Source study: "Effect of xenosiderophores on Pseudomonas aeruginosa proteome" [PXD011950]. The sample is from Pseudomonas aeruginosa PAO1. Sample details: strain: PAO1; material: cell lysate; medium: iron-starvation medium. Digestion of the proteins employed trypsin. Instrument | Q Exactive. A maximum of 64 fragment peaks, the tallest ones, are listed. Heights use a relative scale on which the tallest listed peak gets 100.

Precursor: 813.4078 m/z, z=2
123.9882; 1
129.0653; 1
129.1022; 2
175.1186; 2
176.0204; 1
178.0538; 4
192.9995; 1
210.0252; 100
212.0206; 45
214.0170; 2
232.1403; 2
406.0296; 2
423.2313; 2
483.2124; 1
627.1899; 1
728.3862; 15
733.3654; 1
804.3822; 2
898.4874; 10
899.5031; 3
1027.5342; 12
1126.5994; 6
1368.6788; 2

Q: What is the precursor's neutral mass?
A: Result 1624.801 Da; calc: (m/z − 1.00728) × 2.

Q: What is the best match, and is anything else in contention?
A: GAEGGGAVEGLPAHTFR (very high, 99%)

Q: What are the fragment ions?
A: 175.1186 [y1]; 423.2313 [y3]; 728.3862 [y6]; 898.4874 [y8]; 1027.5342 [y9]; 1126.5994 [y10]; 1368.6788 [y14]; 129.0653 [b2]

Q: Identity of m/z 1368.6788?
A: m/z 1368.6788 represents y14, namely the last 14 residues (GGGAVEGLPAHTFR), charge 1+.